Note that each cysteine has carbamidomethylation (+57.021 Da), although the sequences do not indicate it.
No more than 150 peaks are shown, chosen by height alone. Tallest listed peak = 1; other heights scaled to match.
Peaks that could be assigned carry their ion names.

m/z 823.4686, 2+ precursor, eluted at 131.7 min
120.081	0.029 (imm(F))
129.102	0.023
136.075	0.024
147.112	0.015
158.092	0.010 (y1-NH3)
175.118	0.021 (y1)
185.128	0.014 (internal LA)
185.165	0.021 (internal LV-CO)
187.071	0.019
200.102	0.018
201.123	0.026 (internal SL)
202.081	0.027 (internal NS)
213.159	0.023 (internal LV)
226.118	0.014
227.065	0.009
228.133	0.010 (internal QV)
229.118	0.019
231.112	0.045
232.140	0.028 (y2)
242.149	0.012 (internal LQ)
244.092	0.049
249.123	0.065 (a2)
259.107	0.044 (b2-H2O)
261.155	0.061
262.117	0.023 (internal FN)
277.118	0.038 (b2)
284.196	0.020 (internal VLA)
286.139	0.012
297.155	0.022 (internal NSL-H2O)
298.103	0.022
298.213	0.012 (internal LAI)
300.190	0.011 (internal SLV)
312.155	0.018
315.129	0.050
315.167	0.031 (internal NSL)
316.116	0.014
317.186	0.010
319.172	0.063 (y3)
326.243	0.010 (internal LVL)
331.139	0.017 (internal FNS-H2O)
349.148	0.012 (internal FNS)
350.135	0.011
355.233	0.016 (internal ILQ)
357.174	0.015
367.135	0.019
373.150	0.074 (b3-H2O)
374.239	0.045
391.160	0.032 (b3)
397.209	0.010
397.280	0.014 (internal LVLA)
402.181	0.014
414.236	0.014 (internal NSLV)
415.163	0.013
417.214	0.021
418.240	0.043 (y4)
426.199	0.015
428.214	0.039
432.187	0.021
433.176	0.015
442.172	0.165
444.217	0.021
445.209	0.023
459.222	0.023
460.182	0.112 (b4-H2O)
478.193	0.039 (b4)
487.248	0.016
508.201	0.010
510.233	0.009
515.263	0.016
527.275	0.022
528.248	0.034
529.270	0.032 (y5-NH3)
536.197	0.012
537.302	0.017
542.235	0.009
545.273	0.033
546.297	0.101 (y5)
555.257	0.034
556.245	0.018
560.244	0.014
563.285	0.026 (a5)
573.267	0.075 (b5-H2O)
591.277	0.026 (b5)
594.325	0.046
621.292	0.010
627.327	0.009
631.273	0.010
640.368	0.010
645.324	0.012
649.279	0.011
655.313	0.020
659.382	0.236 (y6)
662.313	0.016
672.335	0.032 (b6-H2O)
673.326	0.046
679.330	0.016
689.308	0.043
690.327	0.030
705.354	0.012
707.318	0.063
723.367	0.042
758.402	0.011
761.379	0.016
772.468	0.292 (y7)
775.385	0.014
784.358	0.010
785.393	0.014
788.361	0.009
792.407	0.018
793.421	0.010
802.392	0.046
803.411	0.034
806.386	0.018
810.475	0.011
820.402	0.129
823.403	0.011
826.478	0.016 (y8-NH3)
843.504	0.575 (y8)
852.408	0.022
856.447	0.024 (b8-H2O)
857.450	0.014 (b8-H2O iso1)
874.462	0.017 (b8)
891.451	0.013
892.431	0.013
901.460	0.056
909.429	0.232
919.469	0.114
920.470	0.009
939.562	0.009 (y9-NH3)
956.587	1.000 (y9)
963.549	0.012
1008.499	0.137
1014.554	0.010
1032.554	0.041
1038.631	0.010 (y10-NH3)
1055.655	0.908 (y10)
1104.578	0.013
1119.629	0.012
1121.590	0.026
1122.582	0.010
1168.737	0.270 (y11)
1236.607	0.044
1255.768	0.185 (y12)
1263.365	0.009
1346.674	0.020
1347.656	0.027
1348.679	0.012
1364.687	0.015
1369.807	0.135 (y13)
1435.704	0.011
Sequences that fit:
#1 EFNSLVLAILQVSGR [99%]
Mods: none
Monoisotopic mass: 1644.9199 Da
Precursor error: +1.7 ppm
Bond coverage: 13 of 14
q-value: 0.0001
Peptide ends: one end was not made by the enzyme
Order not fixed by the main ion series: E1-F2

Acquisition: The material is from Staphylococcus aureus. Protein digestion was performed with trypsin. The measurements were made on Orbitrap Fusion Lumos.